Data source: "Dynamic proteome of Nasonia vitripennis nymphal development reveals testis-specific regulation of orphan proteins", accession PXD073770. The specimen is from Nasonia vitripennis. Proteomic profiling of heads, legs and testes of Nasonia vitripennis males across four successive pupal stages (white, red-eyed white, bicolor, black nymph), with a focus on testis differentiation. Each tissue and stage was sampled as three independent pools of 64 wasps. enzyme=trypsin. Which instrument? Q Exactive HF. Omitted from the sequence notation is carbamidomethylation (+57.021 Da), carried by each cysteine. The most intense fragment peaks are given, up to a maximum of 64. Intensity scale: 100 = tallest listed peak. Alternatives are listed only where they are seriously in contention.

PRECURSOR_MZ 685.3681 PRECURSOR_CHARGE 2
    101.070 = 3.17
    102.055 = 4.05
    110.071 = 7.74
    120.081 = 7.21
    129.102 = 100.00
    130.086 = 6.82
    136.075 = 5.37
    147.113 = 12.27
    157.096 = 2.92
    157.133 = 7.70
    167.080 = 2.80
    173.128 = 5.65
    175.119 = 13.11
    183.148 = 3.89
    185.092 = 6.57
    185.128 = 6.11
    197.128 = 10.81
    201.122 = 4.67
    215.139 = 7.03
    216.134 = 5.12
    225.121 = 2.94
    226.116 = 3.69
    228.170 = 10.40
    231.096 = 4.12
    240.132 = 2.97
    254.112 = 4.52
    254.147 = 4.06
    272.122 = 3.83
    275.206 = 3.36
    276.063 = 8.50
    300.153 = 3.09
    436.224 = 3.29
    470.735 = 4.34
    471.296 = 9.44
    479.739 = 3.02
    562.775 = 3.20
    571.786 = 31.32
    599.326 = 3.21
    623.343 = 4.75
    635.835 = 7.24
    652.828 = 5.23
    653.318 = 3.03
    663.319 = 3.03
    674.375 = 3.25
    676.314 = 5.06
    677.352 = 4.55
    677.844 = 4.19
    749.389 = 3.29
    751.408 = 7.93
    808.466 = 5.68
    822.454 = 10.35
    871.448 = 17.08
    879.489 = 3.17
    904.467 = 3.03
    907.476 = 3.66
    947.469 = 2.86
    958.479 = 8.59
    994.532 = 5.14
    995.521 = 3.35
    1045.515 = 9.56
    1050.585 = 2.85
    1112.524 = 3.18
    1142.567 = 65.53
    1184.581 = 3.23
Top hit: VKPSSPEVELER, 99%
Mods: none
Error: -2.4 ppm
Matched intensity: 36%
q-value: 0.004
Source protein: Coatomer subunit epsilon (100113719, A0A7M7LJG4)
Stretches of unproven order: P6-E11
Peak annotations:
    101.070 = 3.17 = ?
    102.055 = 4.05 = E immonium
    110.071 = 7.74 = ?
    120.081 = 7.21 = ?
    129.102 = 100.00 = ?
    130.086 = 6.82 = ?
    136.075 = 5.37 = ?
    147.113 = 12.27 = ?
    157.096 = 2.92 = ?
    157.133 = 7.70 = ?
    167.080 = 2.80 = ?
    173.128 = 5.65 = ?
    175.119 = 13.11 = y1
    183.148 = 3.89 = ?
    185.092 = 6.57 = ?
    185.128 = 6.11 = ?
    197.128 = 10.81 = ?
    201.122 = 4.67 = ?
    215.139 = 7.03 = ?
    216.134 = 5.12 = ?
    225.121 = 2.94 = ?
    226.116 = 3.69 = ?
    228.170 = 10.40 = b2
    231.096 = 4.12 = ?
    240.132 = 2.97 = ?
    254.112 = 4.52 = PSS-H2O internal
    254.147 = 4.06 = ?
    272.122 = 3.83 = PSS internal
    275.206 = 3.36 = ?
    276.063 = 8.50 = ?
    300.153 = 3.09 = ?
    436.224 = 3.29 = y7^2
    470.735 = 4.34 = y8-H2O^2
    471.296 = 9.44 = ?
    479.739 = 3.02 = y8^2
    562.775 = 3.20 = y10-H2O^2
    571.786 = 31.32 = y10^2
    599.326 = 3.21 = ?
    623.343 = 4.75 = ?
    635.835 = 7.24 = y11^2
    652.828 = 5.23 = ?
    653.318 = 3.03 = ?
    663.319 = 3.03 = ?
    674.375 = 3.25 = ?
    676.314 = 5.06 = ?
    677.352 = 4.55 = ?
    677.844 = 4.19 = ?
    749.389 = 3.29 = ?
    751.408 = 7.93 = ?
    808.466 = 5.68 = ?
    822.454 = 10.35 = ?
    871.448 = 17.08 = y7
    879.489 = 3.17 = ?
    904.467 = 3.03 = ?
    907.476 = 3.66 = ?
    947.469 = 2.86 = ?
    958.479 = 8.59 = y8
    994.532 = 5.14 = ?
    995.521 = 3.35 = ?
    1045.515 = 9.56 = y9
    1050.585 = 2.85 = ?
    1112.524 = 3.18 = ?
    1142.567 = 65.53 = y10
    1184.581 = 3.23 = ?